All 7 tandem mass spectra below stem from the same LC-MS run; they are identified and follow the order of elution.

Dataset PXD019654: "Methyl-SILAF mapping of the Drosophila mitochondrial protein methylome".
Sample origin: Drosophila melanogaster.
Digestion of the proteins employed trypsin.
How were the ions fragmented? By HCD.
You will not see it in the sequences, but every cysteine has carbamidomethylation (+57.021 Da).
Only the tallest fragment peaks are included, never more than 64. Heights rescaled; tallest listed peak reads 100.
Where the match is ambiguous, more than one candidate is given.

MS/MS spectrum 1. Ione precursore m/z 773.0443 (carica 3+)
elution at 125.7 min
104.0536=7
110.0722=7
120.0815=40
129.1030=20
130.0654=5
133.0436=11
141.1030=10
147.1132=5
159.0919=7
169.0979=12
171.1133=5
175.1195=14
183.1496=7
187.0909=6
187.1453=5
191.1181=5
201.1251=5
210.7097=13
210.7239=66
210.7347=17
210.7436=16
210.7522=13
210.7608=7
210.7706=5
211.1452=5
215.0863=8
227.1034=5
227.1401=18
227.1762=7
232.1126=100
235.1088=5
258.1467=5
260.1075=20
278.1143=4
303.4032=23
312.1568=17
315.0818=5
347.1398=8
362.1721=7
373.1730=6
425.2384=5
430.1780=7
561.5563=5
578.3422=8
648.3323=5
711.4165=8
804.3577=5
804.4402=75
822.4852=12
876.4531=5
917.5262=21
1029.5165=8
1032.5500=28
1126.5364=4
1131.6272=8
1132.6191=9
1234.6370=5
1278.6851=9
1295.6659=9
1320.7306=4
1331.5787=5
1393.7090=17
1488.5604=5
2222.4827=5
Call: CVSTMSSGIDFVDIPEFQKR at M+1 0.99
Mods: only the fixed ones | Formula: C100H158N26O33S2 | Protein: Glyoxylate reductase/hydroxypyruvate reductase (CCG31673, Q9VII9) | Location: 77-96
What each peak is:
104.0536=7 <imm(M)>
110.0722=7 <unassigned>
120.0815=40 <imm(F)>
129.1030=20 <unassigned>
130.0654=5 <unassigned>
133.0436=11 <a1>
141.1030=10 <unassigned>
147.1132=5 <unassigned>
159.0919=7 <unassigned>
169.0979=12 <unassigned>
171.1133=5 <internal GI>
175.1195=14 <y1>
183.1496=7 <internal IP-CO>
187.0909=6 <unassigned>
187.1453=5 <unassigned>
191.1181=5 <unassigned>
201.1251=5 <unassigned>
210.7097=13 <unassigned>
210.7239=66 <unassigned>
210.7347=17 <unassigned>
210.7436=16 <unassigned>
210.7522=13 <unassigned>
210.7608=7 <unassigned>
210.7706=5 <unassigned>
211.1452=5 <internal IP>
215.0863=8 <unassigned>
227.1034=5 <internal PE>
227.1401=18 <unassigned>
227.1762=7 <unassigned>
232.1126=100 <a2>
235.1088=5 <unassigned>
258.1467=5 <internal SGI>
260.1075=20 <b2>
278.1143=4 <unassigned>
303.4032=23 <unassigned>
312.1568=17 <unassigned>
315.0818=5 <unassigned>
347.1398=8 <b3>
362.1721=7 <internal DFV>
373.1730=6 <internal SGID>
425.2384=5 <internal VDIP>
430.1780=7 <b4-H2O>
561.5563=5 <unassigned>
578.3422=8 <y4>
648.3323=5 <unassigned>
711.4165=8 <unassigned>
804.3577=5 <unassigned>
804.4402=75 <y6>
822.4852=12 <unassigned>
876.4531=5 <unassigned>
917.5262=21 <y7>
1029.5165=8 <unassigned>
1032.5500=28 <y8>
1126.5364=4 <unassigned>
1131.6272=8 <y9>
1132.6191=9 <unassigned>
1234.6370=5 <unassigned>
1278.6851=9 <y10>
1295.6659=9 <unassigned>
1320.7306=4 <unassigned>
1331.5787=5 <unassigned>
1393.7090=17 <y11>
1488.5604=5 <unassigned>
2222.4827=5 <unassigned>

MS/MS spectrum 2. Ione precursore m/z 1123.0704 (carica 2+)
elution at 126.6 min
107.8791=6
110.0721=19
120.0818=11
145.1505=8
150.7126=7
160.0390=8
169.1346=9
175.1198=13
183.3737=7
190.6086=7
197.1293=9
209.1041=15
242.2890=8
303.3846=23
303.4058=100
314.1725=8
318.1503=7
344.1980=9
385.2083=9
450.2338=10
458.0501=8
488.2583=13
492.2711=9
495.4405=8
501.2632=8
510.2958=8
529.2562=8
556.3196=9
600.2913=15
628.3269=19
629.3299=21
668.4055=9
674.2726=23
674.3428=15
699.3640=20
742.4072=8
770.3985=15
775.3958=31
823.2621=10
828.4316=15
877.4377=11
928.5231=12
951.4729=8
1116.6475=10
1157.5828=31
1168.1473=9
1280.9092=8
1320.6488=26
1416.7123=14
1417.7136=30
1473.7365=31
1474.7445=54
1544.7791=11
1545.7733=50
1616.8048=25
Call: VPFFHAAGPEFDEVLVGQGAR at M+2 0.90
Mods: none | Formula: C104H151N27O29 | Protein: ATP-dependent zinc metalloprotease YME1L (YME1L, F3YDF1) | Location: 363-383
What each peak is:
107.8791=6 <unassigned>
110.0721=19 <imm(H)>
120.0818=11 <imm(F)>
145.1505=8 <unassigned>
150.7126=7 <unassigned>
160.0390=8 <unassigned>
169.1346=9 <a2>
175.1198=13 <y1>
183.3737=7 <unassigned>
190.6086=7 <unassigned>
197.1293=9 <b2>
209.1041=15 <unassigned>
242.2890=8 <unassigned>
303.3846=23 <unassigned>
303.4058=100 <unassigned>
314.1725=8 <unassigned>
318.1503=7 <unassigned>
344.1980=9 <b3>
385.2083=9 <unassigned>
450.2338=10 <unassigned>
458.0501=8 <unassigned>
488.2583=13 <y5>
492.2711=9 <unassigned>
495.4405=8 <unassigned>
501.2632=8 <unassigned>
510.2958=8 <unassigned>
529.2562=8 <internal PFFH>
556.3196=9 <unassigned>
600.2913=15 <internal PFFHA>
628.3269=19 <b5>
629.3299=21 <b5 13C>
668.4055=9 <unassigned>
674.2726=23 <unassigned>
674.3428=15 <unassigned>
699.3640=20 <b6>
742.4072=8 <a7>
770.3985=15 <b7>
775.3958=31 <unassigned>
823.2621=10 <unassigned>
828.4316=15 <unassigned>
877.4377=11 <unassigned>
928.5231=12 <y9>
951.4729=8 <unassigned>
1116.6475=10 <unassigned>
1157.5828=31 <unassigned>
1168.1473=9 <unassigned>
1280.9092=8 <unassigned>
1320.6488=26 <unassigned>
1416.7123=14 <y13>
1417.7136=30 <y13 13C>
1473.7365=31 <y14>
1474.7445=54 <y14 13C>
1544.7791=11 <y15>
1545.7733=50 <y15 13C>
1616.8048=25 <unassigned>

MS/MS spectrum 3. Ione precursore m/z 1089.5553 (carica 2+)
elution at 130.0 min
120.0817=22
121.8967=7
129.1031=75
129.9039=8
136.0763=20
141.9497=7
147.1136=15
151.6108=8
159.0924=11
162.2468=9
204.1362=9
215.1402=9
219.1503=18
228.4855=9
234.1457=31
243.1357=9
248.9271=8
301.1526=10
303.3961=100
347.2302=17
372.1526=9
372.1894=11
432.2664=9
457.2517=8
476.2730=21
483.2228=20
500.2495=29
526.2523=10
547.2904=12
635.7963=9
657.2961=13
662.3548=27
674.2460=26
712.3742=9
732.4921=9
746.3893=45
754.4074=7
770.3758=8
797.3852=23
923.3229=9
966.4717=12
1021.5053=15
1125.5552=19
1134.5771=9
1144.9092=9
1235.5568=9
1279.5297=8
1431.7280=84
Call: FVKGDAQPAEIDMLWEISK at M+1 0.99
Mods: none | Formula: C99H153N23O30S | Protein: NADH dehydrogenase [ubiquinone] flavoprotein 1, mitochondrial (ND-51, Q9VMI3) | Location: 414-432
What each peak is:
120.0817=22 <imm(F)>
121.8967=7 <unassigned>
129.1031=75 <y1-H2O>
129.9039=8 <unassigned>
136.0763=20 <unassigned>
141.9497=7 <unassigned>
147.1136=15 <y1>
151.6108=8 <unassigned>
159.0924=11 <imm(W)>
162.2468=9 <unassigned>
204.1362=9 <unassigned>
215.1402=9 <unassigned>
219.1503=18 <a2>
228.4855=9 <unassigned>
234.1457=31 <y2>
243.1357=9 <unassigned>
248.9271=8 <unassigned>
301.1526=10 <internal KGD>
303.3961=100 <unassigned>
347.2302=17 <y3>
372.1526=9 <internal GDAQ>
372.1894=11 <internal KGDA>
432.2664=9 <b4>
457.2517=8 <unassigned>
476.2730=21 <y4>
483.2228=20 <unassigned>
500.2495=29 <unassigned>
526.2523=10 <internal PAEID>
547.2904=12 <b5>
635.7963=9 <unassigned>
657.2961=13 <internal PAEIDM>
662.3548=27 <y5>
674.2460=26 <unassigned>
712.3742=9 <unassigned>
732.4921=9 <unassigned>
746.3893=45 <b7>
754.4074=7 <unassigned>
770.3758=8 <unassigned>
797.3852=23 <unassigned>
923.3229=9 <unassigned>
966.4717=12 <unassigned>
1021.5053=15 <y8>
1125.5552=19 <unassigned>
1134.5771=9 <unassigned>
1144.9092=9 <unassigned>
1235.5568=9 <unassigned>
1279.5297=8 <unassigned>
1431.7280=84 <y12>

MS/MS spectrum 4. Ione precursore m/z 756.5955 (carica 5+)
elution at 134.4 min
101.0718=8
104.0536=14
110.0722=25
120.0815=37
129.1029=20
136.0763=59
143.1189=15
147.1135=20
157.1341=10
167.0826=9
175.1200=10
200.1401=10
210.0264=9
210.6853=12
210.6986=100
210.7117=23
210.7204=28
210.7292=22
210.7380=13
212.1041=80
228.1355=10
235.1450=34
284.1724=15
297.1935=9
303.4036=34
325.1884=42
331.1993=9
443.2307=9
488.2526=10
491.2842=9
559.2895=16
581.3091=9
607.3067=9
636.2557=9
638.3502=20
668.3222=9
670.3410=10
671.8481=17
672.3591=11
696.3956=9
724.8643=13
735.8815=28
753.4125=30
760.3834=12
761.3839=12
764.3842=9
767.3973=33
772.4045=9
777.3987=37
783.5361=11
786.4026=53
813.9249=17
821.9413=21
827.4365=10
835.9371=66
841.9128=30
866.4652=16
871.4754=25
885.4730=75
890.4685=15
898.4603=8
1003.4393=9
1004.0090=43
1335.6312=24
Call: DDRGRIPVNATFQTVVPNIYAIGDCIHGPMLAHK at M+3 0.90
Mods: only the fixed ones | Formula: C166H263N49O48S2 | Protein: Dihydrolipoyl dehydrogenase (Dld, Q9VVL7) | Location: 327-360
What each peak is:
101.0718=8 <imm(Q)>
104.0536=14 <imm(M)>
110.0722=25 <imm(H)>
120.0815=37 <imm(F)>
129.1029=20 <y1-H2O>
136.0763=59 <imm(Y)>
143.1189=15 <unassigned>
147.1135=20 <y1>
157.1341=10 <unassigned>
167.0826=9 <unassigned>
175.1200=10 <unassigned>
200.1401=10 <internal NI-CO>
210.0264=9 <unassigned>
210.6853=12 <unassigned>
210.6986=100 <unassigned>
210.7117=23 <unassigned>
210.7204=28 <unassigned>
210.7292=22 <unassigned>
210.7380=13 <unassigned>
212.1041=80 <internal PN>
228.1355=10 <internal NI>
235.1450=34 <unassigned>
284.1724=15 <y2>
297.1935=9 <unassigned>
303.4036=34 <unassigned>
325.1884=42 <internal PNI>
331.1993=9 <unassigned>
443.2307=9 <unassigned>
488.2526=10 <internal PNIY>
491.2842=9 <unassigned>
559.2895=16 <internal PNIYA>
581.3091=9 <unassigned>
607.3067=9 <unassigned>
636.2557=9 <unassigned>
638.3502=20 <unassigned>
668.3222=9 <y12 2+>
670.3410=10 <unassigned>
671.8481=17 <b12 2+>
672.3591=11 <unassigned>
696.3956=9 <y6>
724.8643=13 <y13 2+>
735.8815=28 <b13 2+>
753.4125=30 <y7>
760.3834=12 <y14 2+>
761.3839=12 <unassigned>
764.3842=9 <unassigned>
767.3973=33 <unassigned>
772.4045=9 <unassigned>
777.3987=37 <b14-H2O 2+>
783.5361=11 <unassigned>
786.4026=53 <b14 2+>
813.9249=17 <unassigned>
821.9413=21 <unassigned>
827.4365=10 <b15-NH3 2+>
835.9371=66 <b15 2+>
841.9128=30 <y15 2+>
866.4652=16 <unassigned>
871.4754=25 <unassigned>
885.4730=75 <b16 2+>
890.4685=15 <y8>
898.4603=8 <y16 2+>
1003.4393=9 <unassigned>
1004.0090=43 <y18 2+>
1335.6312=24 <y12>

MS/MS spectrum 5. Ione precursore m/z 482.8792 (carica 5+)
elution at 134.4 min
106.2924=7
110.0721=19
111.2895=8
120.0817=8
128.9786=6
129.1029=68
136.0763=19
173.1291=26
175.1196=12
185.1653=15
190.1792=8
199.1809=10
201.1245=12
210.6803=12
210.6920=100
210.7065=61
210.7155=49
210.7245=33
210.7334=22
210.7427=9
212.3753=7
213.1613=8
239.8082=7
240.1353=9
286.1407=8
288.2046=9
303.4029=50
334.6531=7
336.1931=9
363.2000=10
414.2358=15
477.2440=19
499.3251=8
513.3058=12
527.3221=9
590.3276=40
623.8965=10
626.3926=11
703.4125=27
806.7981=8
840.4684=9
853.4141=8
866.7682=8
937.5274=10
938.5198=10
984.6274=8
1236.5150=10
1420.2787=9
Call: VLKN[Deamidated]GLLSLEKEFPHILNSTR at M+1 0.90
Mods: deamidation on N4 | Formula: C109H181N29O32 | Protein: (S)-3-amino-2-methylpropionate transaminase (Gabat, Q8MYV0) | Location: 401-421
What each peak is:
106.2924=7 <unassigned>
110.0721=19 <imm(H)>
111.2895=8 <unassigned>
120.0817=8 <imm(F)>
128.9786=6 <unassigned>
129.1029=68 <unassigned>
136.0763=19 <unassigned>
173.1291=26 <unassigned>
175.1196=12 <y1>
185.1653=15 <a2>
190.1792=8 <unassigned>
199.1809=10 <unassigned>
201.1245=12 <unassigned>
210.6803=12 <unassigned>
210.6920=100 <unassigned>
210.7065=61 <unassigned>
210.7155=49 <unassigned>
210.7245=33 <unassigned>
210.7334=22 <unassigned>
210.7427=9 <unassigned>
212.3753=7 <unassigned>
213.1613=8 <b2>
239.8082=7 <unassigned>
240.1353=9 <unassigned>
286.1407=8 <internal N[Deamidated]GL>
288.2046=9 <unassigned>
303.4029=50 <unassigned>
334.6531=7 <unassigned>
336.1931=9 <unassigned>
363.2000=10 <y3>
414.2358=15 <internal LKN[Deamidated]G>
477.2440=19 <y4>
499.3251=8 <unassigned>
513.3058=12 <b5>
527.3221=9 <unassigned>
590.3276=40 <y5>
623.8965=10 <unassigned>
626.3926=11 <b6>
703.4125=27 <y6>
806.7981=8 <unassigned>
840.4684=9 <y7>
853.4141=8 <unassigned>
866.7682=8 <unassigned>
937.5274=10 <y8>
938.5198=10 <unassigned>
984.6274=8 <unassigned>
1236.5150=10 <unassigned>
1420.2787=9 <unassigned>

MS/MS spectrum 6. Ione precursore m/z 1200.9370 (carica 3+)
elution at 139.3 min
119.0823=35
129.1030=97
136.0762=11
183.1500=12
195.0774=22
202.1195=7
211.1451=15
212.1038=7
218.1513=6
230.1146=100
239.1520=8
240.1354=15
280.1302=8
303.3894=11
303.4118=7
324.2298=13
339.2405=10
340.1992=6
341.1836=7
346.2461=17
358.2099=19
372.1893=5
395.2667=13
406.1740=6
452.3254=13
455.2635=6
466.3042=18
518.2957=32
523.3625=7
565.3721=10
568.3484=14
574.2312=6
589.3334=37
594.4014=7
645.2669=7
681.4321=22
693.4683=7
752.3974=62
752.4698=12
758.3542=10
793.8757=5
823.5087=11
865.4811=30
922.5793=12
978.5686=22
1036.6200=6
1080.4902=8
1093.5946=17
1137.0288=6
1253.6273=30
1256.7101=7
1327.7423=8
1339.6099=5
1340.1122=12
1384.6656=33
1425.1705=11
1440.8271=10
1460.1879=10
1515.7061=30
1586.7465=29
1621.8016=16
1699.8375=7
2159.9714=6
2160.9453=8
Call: TQKPIIAAVNGYALGGGCELAMMCDIIYAGDKAK at M+1 0.99
Mods: only the fixed ones | Formula: C156H255N41O48S4 | Protein: Probable enoyl-CoA hydratase, mitochondrial (Echs1, Q7JR58) | Location: 131-164
What each peak is:
119.0823=35 <unassigned>
129.1030=97 <y1-H2O>
136.0762=11 <imm(Y)>
183.1500=12 <internal PI-CO>
195.0774=22 <unassigned>
202.1195=7 <a2>
211.1451=15 <internal PI>
212.1038=7 <b2-H2O>
218.1513=6 <y2>
230.1146=100 <b2>
239.1520=8 <unassigned>
240.1354=15 <unassigned>
280.1302=8 <unassigned>
303.3894=11 <unassigned>
303.4118=7 <unassigned>
324.2298=13 <internal PII>
339.2405=10 <internal KPI>
340.1992=6 <b3-H2O>
341.1836=7 <b3-NH3>
346.2461=17 <y3>
358.2099=19 <b3>
372.1893=5 <internal AGDK>
395.2667=13 <internal PIIA>
406.1740=6 <internal NGYA>
452.3254=13 <internal KPII>
455.2635=6 <b4>
466.3042=18 <internal PIIAA>
518.2957=32 <y5>
523.3625=7 <unassigned>
565.3721=10 <internal PIIAAV>
568.3484=14 <b5>
574.2312=6 <unassigned>
589.3334=37 <y6>
594.4014=7 <unassigned>
645.2669=7 <unassigned>
681.4321=22 <b6>
693.4683=7 <unassigned>
752.3974=62 <y7>
752.4698=12 <b7>
758.3542=10 <y13 2+>
793.8757=5 <y14 2+>
823.5087=11 <b8>
865.4811=30 <y8>
922.5793=12 <b9>
978.5686=22 <y9>
1036.6200=6 <b10>
1080.4902=8 <y20 2+>
1093.5946=17 <y10>
1137.0288=6 <y21 2+>
1253.6273=30 <y11>
1256.7101=7 <b12>
1327.7423=8 <b13>
1339.6099=5 <y25 2+>
1340.1122=12 <y25 2+ 13C>
1384.6656=33 <y12>
1425.1705=11 <unassigned>
1440.8271=10 <b14>
1460.1879=10 <y28 2+>
1515.7061=30 <y13>
1586.7465=29 <y14>
1621.8016=16 <y31 2+>
1699.8375=7 <y15>
2159.9714=6 <y20>
2160.9453=8 <unassigned>

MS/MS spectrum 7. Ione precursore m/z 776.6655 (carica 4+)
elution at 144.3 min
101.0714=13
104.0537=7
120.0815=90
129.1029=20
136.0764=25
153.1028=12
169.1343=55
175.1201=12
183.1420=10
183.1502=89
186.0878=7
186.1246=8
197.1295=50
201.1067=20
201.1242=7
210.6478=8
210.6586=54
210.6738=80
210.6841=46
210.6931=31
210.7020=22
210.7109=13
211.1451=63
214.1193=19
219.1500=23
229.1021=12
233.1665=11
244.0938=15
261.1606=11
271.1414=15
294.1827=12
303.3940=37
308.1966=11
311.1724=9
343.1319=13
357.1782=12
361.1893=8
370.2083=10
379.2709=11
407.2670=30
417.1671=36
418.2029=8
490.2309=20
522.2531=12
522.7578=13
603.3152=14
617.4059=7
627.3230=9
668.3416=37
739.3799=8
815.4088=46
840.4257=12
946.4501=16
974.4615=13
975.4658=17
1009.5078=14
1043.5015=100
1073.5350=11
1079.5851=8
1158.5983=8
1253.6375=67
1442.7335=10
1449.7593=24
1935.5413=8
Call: FVNEIDAGQVGVNVPIPVPLPMFSFTGTR at M+2 0.90
Mods: none | Formula: C143H221N35O40S
What each peak is:
101.0714=13 <imm(Q)>
104.0537=7 <imm(M)>
120.0815=90 <imm(F)>
129.1029=20 <unassigned>
136.0764=25 <unassigned>
153.1028=12 <unassigned>
169.1343=55 <unassigned>
175.1201=12 <y1>
183.1420=10 <unassigned>
183.1502=89 <unassigned>
186.0878=7 <unassigned>
186.1246=8 <unassigned>
197.1295=50 <unassigned>
201.1067=20 <unassigned>
201.1242=7 <unassigned>
210.6478=8 <unassigned>
210.6586=54 <unassigned>
210.6738=80 <unassigned>
210.6841=46 <unassigned>
210.6931=31 <unassigned>
210.7020=22 <unassigned>
210.7109=13 <unassigned>
211.1451=63 <unassigned>
214.1193=19 <unassigned>
219.1500=23 <a2>
229.1021=12 <unassigned>
233.1665=11 <unassigned>
244.0938=15 <internal DAG>
261.1606=11 <unassigned>
271.1414=15 <internal GVN>
294.1827=12 <internal PVP>
303.3940=37 <unassigned>
308.1966=11 <internal PIP>
311.1724=9 <internal NVP>
343.1319=13 <unassigned>
357.1782=12 <internal NEI>
361.1893=8 <b3>
370.2083=10 <internal VGVN>
379.2709=11 <unassigned>
407.2670=30 <internal VPIP>
417.1671=36 <unassigned>
418.2029=8 <unassigned>
490.2309=20 <b4>
522.2531=12 <y9 2+>
522.7578=13 <y9 2+ 13C>
603.3152=14 <b5>
617.4059=7 <internal PIPVPL>
627.3230=9 <y11 2+>
668.3416=37 <y6>
739.3799=8 <unassigned>
815.4088=46 <y7>
840.4257=12 <unassigned>
946.4501=16 <y8>
974.4615=13 <b9>
975.4658=17 <b9 13C>
1009.5078=14 <unassigned>
1043.5015=100 <y9>
1073.5350=11 <b10>
1079.5851=8 <unassigned>
1158.5983=8 <unassigned>
1253.6375=67 <y11>
1442.7335=10 <b14>
1449.7593=24 <y13>
1935.5413=8 <unassigned>